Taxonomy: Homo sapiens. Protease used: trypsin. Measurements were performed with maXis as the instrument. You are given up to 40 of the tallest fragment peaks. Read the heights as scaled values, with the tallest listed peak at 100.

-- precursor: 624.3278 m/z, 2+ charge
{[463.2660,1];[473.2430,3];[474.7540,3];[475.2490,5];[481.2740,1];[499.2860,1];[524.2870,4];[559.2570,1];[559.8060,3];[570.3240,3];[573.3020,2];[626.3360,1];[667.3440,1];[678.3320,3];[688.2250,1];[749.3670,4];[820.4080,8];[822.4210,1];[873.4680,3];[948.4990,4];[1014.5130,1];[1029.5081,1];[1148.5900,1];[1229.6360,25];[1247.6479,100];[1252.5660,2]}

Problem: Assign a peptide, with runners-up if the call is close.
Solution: EAVKAASDELSK 0.99

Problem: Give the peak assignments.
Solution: parent at 1247.6479 | y8 at 820.4080 | y10^2+ at 524.2870 | y9 at 948.4990 | y7 at 749.3670 | b6 at 570.3240 | y11^2+ at 559.8060 | y9^2+ at 474.7540 | y6 at 678.3320 | b5 at 499.2860 | b5-H2O at 481.2740 | b10 at 1014.5130